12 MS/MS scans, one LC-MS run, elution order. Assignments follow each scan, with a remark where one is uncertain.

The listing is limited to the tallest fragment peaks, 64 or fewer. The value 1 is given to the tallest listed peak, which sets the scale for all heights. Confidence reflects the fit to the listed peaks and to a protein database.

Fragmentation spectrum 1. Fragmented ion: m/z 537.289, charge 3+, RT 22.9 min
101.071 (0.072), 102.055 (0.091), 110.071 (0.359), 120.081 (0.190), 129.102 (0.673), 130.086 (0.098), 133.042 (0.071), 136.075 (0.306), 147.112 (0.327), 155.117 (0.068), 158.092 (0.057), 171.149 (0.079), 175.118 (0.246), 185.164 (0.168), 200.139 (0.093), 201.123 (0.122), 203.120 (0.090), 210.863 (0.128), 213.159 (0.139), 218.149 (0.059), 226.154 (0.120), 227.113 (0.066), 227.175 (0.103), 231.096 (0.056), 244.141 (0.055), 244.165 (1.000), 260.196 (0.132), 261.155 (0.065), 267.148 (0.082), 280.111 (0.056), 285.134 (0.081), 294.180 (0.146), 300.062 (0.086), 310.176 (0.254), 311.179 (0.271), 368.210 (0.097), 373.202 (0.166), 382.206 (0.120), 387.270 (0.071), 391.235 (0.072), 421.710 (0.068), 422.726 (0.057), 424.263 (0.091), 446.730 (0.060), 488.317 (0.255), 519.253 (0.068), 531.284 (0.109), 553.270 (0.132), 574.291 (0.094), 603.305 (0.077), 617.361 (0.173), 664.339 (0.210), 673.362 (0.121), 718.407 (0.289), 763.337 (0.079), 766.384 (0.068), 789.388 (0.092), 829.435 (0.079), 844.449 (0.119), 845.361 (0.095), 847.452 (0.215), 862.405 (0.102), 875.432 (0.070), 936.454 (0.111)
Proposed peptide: SRYEKVETETVIR - 99%
PTMs: none
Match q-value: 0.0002
Peak annotations:
175.12 y1
387.27 y3
488.32 y4
617.36 y5
718.41 y6
847.45 y7
244.14 b2
664.34 b5
382.21 b6(2+)
446.73 b7(2+)
158.09 y1-17
829.44 y7-18
227.11 b2-17
373.20 b6-18(2+)
875.43 b7-17
531.28 precursor-18(3+)
102.06 immonium E
136.08 immonium Y

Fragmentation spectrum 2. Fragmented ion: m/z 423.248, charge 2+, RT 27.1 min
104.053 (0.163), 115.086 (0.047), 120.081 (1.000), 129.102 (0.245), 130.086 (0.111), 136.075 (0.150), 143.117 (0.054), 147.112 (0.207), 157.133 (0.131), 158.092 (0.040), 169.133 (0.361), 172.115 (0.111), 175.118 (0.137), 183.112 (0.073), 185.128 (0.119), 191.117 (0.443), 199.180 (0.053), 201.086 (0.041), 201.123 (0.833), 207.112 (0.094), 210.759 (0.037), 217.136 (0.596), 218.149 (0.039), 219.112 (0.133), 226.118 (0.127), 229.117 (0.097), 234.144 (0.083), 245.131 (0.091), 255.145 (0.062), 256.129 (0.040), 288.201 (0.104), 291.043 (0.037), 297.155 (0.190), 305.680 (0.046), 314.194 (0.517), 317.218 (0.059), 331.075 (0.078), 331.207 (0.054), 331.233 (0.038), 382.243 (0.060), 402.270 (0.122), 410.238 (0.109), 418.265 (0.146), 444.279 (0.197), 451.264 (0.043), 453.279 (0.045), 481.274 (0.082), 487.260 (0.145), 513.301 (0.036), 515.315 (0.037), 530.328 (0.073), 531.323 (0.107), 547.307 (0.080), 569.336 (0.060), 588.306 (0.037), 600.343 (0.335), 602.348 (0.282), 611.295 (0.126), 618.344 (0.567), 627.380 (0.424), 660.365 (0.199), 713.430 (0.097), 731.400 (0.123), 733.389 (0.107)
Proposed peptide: FAPQALAK - 99%
PTMs: none
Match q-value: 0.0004
Peak annotations:
147.11 y1
218.15 y2
331.23 y3
402.27 y4
530.33 y5
627.38 y6
314.19 y6(2+)
219.11 b2
129.10 y1-18
130.09 y1-17
201.12 y2-17
513.30 y5-17
305.68 y6-17(2+)
191.12 a2
297.16 APQ internal
410.24 PQAL internal
481.27 PQALA internal
120.08 immonium F
Another precursor seems to contribute: DLAETGLK (2+), giving b2 229.12, y3 317.22, y4 418.27, y5 547.31, y6 618.34

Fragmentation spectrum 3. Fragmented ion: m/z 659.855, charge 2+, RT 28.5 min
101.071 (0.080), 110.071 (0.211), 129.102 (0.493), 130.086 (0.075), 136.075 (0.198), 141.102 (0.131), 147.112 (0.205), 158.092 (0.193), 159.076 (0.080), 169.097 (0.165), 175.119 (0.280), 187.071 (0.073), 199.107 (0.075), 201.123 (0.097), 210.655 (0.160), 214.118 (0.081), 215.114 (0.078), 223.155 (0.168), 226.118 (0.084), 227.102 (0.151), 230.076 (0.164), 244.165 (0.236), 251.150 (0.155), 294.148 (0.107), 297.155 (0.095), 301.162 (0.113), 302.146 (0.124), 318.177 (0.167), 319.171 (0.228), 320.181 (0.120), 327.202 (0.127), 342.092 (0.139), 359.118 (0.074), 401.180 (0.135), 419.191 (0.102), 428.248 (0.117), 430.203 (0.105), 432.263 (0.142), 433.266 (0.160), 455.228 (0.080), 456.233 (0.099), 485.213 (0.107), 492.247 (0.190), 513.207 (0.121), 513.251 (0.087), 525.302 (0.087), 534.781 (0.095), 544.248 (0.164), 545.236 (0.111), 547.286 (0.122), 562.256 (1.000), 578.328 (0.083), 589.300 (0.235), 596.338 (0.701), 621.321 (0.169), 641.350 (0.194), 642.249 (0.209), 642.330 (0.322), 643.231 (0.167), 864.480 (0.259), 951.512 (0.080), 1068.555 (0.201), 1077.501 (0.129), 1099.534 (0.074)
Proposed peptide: APQASPPPTLDPK - 90%
PTMs: none
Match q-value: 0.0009
Peak annotations:
147.11 y1
244.17 y2
864.48 y8
951.51 y9
169.10 b2
297.16 b3
455.23 b5
129.10 y1-18
130.09 y1-17
141.10 a2
101.07 immonium Q

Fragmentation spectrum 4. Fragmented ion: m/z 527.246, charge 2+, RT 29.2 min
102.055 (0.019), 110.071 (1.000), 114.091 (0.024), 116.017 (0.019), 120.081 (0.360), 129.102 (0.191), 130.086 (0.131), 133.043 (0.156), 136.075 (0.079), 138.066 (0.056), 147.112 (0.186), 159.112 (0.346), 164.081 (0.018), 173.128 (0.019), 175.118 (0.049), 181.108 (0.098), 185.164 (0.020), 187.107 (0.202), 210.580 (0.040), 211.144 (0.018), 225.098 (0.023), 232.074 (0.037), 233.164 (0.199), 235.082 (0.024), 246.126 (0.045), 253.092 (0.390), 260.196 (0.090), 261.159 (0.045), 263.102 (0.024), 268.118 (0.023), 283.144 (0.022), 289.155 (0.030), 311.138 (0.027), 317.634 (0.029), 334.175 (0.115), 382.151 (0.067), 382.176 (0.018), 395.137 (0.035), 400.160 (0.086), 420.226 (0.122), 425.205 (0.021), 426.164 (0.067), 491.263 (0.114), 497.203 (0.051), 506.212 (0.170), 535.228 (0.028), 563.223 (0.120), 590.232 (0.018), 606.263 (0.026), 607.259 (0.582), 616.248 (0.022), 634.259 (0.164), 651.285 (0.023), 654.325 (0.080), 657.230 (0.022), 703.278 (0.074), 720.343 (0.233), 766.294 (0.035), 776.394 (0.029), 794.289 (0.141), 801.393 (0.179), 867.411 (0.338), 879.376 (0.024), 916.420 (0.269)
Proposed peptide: HDFYAC[+57.0215]LK - 99%
PTMs: carbamidomethylation on C6
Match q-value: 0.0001
Peak annotations:
147.11 y1
260.20 y2
420.23 y3
491.26 y4
654.33 y5
801.39 y6
916.42 y7
253.09 b2
400.16 b3
563.22 b4
634.26 b5
317.63 b5(2+)
794.29 b6
129.10 y1-18
130.09 y1-17
235.08 b2-18
382.15 b3-18
616.25 b5-18
225.10 a2
535.23 a4
606.26 a5
766.29 a6
232.07 AC[+57.0215] internal
263.10 DF internal
283.14 FY-28 internal
311.14 FY internal
382.18 FYA internal
395.14 YAC[+57.0215] internal
426.16 DFY internal
497.20 DFYA internal
110.07 immonium H
120.08 immonium F
133.04 immonium C(cam)
136.08 immonium Y

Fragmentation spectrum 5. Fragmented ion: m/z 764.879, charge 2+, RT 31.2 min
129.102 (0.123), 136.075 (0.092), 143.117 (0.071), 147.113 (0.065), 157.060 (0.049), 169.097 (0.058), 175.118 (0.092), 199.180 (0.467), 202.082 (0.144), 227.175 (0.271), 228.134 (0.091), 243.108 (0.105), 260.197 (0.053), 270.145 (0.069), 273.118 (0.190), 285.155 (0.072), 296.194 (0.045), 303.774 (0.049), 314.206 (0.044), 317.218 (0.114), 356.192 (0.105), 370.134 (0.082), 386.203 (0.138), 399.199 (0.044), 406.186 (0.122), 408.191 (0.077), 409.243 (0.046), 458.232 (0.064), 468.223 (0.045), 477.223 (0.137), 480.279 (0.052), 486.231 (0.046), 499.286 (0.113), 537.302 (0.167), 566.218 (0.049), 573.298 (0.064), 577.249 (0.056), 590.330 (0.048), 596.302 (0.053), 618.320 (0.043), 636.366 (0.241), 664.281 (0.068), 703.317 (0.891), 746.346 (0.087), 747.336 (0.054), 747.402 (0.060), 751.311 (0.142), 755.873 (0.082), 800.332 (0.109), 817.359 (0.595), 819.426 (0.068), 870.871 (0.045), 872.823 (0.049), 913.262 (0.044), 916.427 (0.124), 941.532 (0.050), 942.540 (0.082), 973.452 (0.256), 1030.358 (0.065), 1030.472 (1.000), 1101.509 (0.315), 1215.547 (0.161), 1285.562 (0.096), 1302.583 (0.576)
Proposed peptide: LISNAGGVNPEAC[+57.0215]AR - 99%
PTMs: carbamidomethylation on C13
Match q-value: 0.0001
Peak annotations:
175.12 y1
406.19 y3
477.22 y4
703.32 y6
817.36 y7
916.43 y8
973.45 y9
1030.47 y10
1101.51 y11
1215.55 y12
1302.58 y13
227.18 b2
314.21 b3
499.29 b5
800.33 y7-17
1285.56 y13-17
296.19 b3-18
596.30 b7-17
199.18 a2
755.87 precursor-18(2+)
202.08 SN internal
243.11 NAG internal
273.12 SNA internal
285.16 AGGV internal
386.20 ISNA internal

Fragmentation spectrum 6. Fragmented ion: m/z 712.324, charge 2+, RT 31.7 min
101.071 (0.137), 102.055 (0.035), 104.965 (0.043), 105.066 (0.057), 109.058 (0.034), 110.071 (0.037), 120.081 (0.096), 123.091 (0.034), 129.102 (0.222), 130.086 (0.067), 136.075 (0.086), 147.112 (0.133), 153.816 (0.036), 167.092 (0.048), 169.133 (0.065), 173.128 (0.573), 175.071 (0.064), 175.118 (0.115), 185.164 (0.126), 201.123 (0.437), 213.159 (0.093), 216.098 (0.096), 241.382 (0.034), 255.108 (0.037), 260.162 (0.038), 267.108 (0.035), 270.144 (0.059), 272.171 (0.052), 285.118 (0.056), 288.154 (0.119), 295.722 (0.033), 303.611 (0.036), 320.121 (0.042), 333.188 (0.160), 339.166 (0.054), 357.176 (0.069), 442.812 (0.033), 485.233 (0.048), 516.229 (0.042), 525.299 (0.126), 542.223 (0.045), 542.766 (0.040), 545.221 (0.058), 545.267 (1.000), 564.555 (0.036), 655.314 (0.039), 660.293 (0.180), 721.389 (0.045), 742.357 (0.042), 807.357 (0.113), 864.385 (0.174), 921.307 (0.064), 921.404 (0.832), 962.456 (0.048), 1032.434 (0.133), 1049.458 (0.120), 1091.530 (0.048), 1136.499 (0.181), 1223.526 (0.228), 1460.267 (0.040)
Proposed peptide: SLSSQGGFDPDSAR - 99%
PTMs: none
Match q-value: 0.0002
Peak annotations:
175.12 y1
333.19 y3
545.27 y5
660.29 y6
807.36 y7
864.39 y8
921.40 y9
1049.46 y10
1136.50 y11
1223.53 y12
201.12 b2
288.15 b3
1032.43 y10-17
516.23 y10-18(2+)
270.14 b3-18
357.18 b4-18
485.23 b5-18
173.13 a2
260.16 a3
175.07 SS internal
216.10 SQ internal
320.12 GFD internal
101.07 immonium Q
120.08 immonium F

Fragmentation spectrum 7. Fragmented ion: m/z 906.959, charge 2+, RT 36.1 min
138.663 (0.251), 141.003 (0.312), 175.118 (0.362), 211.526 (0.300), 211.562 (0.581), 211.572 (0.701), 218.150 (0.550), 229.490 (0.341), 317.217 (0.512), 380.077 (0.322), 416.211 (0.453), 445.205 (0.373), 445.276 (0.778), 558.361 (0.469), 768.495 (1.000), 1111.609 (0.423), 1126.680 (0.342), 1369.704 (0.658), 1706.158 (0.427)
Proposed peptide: AGSTQQENNDPIIQVAK - 90%
PTMs: none
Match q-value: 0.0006
Peak annotations:
218.15 y2
317.22 y3
445.28 y4
558.36 y5
768.50 y7
1111.61 y10
445.21 b5

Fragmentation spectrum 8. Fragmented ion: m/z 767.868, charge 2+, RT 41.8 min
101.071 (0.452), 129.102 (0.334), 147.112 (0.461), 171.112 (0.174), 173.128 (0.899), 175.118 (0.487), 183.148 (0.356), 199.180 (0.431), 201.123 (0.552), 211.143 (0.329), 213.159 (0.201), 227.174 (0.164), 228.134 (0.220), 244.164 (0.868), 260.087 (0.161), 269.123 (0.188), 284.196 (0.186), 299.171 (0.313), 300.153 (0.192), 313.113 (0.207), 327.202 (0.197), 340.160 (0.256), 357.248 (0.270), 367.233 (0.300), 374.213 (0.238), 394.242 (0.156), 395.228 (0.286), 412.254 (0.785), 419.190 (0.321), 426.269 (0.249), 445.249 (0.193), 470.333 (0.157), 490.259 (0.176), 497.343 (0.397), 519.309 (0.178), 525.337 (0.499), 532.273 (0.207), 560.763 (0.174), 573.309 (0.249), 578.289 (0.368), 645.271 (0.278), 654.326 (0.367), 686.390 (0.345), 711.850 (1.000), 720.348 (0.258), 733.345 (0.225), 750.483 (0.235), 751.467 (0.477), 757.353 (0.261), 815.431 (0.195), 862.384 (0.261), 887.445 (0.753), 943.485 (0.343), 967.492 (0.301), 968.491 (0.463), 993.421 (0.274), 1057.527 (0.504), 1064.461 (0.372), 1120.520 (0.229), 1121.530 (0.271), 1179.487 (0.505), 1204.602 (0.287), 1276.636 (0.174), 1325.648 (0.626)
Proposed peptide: DGSAFNQELQAAQR - 90%
PTMs: none
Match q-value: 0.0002
Peak annotations:
175.12 y1
374.21 y3
445.25 y4
573.31 y5
686.39 y6
815.43 y7
943.49 y8
1057.53 y9
1204.60 y10
260.09 b3
313.11 b4-18
101.07 immonium Q

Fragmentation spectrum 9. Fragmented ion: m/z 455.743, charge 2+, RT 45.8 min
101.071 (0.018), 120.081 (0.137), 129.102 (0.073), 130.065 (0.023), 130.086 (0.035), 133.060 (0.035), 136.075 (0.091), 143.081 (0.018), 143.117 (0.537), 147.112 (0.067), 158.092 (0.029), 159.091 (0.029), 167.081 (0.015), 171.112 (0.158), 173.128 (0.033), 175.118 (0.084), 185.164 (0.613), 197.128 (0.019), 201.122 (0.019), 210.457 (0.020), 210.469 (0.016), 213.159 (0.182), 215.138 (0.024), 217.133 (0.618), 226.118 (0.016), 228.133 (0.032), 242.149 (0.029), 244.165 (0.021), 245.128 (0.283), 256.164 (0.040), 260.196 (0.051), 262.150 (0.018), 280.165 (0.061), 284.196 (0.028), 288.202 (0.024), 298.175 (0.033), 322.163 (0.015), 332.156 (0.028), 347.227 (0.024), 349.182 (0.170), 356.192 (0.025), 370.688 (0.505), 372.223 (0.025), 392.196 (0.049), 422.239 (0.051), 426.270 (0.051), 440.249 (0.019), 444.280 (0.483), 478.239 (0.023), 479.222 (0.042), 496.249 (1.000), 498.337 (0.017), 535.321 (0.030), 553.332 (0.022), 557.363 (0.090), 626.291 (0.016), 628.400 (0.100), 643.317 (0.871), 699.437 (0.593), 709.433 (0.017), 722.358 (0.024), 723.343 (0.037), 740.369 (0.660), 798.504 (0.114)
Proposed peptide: AVPFFSSR - 99%
PTMs: none
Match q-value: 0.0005
Peak annotations:
175.12 y1
262.15 y2
349.18 y3
496.25 y4
643.32 y5
322.16 y5(2+)
740.37 y6
370.69 y6(2+)
171.11 b2
158.09 y1-17
332.16 y3-17
478.24 y4-18
479.22 y4-17
626.29 y5-17
722.36 y6-18
723.34 y6-17
143.12 a2
197.13 VP internal
217.13 PF-28 internal
245.13 PF internal
392.20 PFF internal
120.08 immonium F

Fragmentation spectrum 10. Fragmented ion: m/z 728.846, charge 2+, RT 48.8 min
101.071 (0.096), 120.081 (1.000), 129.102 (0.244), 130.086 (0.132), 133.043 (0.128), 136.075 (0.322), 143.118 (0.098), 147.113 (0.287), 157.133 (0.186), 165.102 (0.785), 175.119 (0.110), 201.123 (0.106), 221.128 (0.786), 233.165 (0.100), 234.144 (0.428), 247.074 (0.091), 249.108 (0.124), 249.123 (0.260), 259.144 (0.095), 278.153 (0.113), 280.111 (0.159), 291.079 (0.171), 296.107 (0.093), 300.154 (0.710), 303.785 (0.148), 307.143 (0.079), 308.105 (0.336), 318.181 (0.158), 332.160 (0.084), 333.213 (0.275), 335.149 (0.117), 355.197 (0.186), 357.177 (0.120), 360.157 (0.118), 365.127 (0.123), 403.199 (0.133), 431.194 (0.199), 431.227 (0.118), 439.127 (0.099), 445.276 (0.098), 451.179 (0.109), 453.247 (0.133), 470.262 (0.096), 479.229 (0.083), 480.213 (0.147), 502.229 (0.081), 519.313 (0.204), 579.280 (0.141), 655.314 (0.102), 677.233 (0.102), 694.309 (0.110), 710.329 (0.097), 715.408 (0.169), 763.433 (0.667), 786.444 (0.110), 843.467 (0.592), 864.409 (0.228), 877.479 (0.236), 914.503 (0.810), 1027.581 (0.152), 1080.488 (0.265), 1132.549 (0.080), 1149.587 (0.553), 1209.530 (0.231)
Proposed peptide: FC[+57.0215]GSQNPFSVVSK - 99%
PTMs: carbamidomethylation on C2
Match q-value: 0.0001
Peak annotations:
147.11 y1
234.14 y2
333.21 y3
519.31 y5
763.43 y7
877.48 y8
1149.59 y11
655.31 y12(2+)
308.11 b2
365.13 b3
129.10 y1-18
130.09 y1-17
677.23 b6-17
280.11 a2
332.16 PFS internal
431.23 PFSV internal
101.07 immonium Q
120.08 immonium F
133.04 immonium C(cam)
Another precursor seems to contribute: TFESEGLDVSDMK (2+), giving b2 249.12, y2 278.15, y4 480.21, y5 579.28, y6 694.31, y8 864.41, y10 1080.49, y11 1209.53

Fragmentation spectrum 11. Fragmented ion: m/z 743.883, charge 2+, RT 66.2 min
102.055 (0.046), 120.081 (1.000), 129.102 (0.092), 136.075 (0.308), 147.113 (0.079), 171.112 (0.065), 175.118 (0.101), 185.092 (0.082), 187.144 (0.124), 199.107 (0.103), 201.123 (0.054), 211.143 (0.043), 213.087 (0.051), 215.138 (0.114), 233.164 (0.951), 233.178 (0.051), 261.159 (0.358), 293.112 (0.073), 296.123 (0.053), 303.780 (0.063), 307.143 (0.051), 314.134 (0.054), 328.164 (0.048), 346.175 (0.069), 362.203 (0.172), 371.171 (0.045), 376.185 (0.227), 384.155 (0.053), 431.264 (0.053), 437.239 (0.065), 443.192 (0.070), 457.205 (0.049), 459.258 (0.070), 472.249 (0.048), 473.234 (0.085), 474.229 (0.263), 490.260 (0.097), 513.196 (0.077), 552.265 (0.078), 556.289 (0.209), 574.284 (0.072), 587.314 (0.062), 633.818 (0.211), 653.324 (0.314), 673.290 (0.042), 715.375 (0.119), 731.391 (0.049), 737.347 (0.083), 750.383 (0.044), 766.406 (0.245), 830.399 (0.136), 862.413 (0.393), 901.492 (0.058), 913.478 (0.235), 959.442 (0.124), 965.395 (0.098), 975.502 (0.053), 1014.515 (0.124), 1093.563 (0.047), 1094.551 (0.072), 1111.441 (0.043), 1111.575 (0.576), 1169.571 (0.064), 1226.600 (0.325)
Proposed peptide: FLDPTFLYQTNK - 99%
PTMs: none
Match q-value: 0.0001
Peak annotations:
147.11 y1
362.20 y3
490.26 y4
653.32 y5
766.41 y6
913.48 y7
1014.52 y8
1111.58 y9
556.29 y9(2+)
261.16 b2
376.19 b3
473.23 b4
574.28 b5
1226.60 b10
129.10 y1-18
472.25 y4-18
1093.56 y9-18
1094.55 y9-17
233.16 a2
171.11 PT-28 internal
185.09 DP-28 internal
199.11 PT internal
213.09 DP internal
296.12 DPT-18 internal
314.13 DPT internal
328.16 PTF-18 internal
346.18 PTF internal
459.26 PTFL internal
750.38 PTFLYQ internal
120.08 immonium F
136.08 immonium Y

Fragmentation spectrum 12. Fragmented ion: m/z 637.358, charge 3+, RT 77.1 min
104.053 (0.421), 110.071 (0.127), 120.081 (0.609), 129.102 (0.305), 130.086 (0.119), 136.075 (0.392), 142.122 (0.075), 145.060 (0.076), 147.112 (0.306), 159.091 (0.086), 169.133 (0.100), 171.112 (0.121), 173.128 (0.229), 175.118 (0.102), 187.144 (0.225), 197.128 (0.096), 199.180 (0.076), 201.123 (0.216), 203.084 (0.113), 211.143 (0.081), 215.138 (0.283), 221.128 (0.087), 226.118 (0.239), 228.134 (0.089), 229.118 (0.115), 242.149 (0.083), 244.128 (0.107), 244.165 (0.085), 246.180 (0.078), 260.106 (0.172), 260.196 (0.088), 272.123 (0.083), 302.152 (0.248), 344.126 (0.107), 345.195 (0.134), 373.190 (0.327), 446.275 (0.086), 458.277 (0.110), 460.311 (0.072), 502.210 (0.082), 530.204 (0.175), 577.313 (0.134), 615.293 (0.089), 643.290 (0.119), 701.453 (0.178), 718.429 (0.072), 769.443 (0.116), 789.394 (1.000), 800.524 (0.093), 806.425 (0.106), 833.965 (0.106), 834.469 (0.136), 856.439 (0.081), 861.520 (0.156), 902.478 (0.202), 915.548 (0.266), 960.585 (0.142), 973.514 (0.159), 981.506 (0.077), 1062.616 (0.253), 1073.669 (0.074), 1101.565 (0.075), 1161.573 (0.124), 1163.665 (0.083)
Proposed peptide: GSVEVNNHLVGALFQVVK - 50% / GSVEVNNHLVGAIFQVVK - 50%
Mass alone cannot separate the I and L versions.
Peak annotations (first sequence):
147.11 y1
246.18 y2
173.13 y3(2+)
861.52 y8
960.59 y9
1073.67 y10
769.44 y14(2+)
833.97 y15(2+)
145.06 b2
244.13 b3
129.10 y1-18
130.09 y1-17
226.12 b3-18
228.13 VGA internal
242.15 GAL internal
110.07 immonium H
120.08 immonium F
834.47 y15(2+) iso1

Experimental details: organism=Actinia fragacea. Conditions of this sample: material: nematocysts; extract: SDT buffer protein extract, trypsin digest. Protease used: trypsin. The mass spectrometer was Q Exactive HF.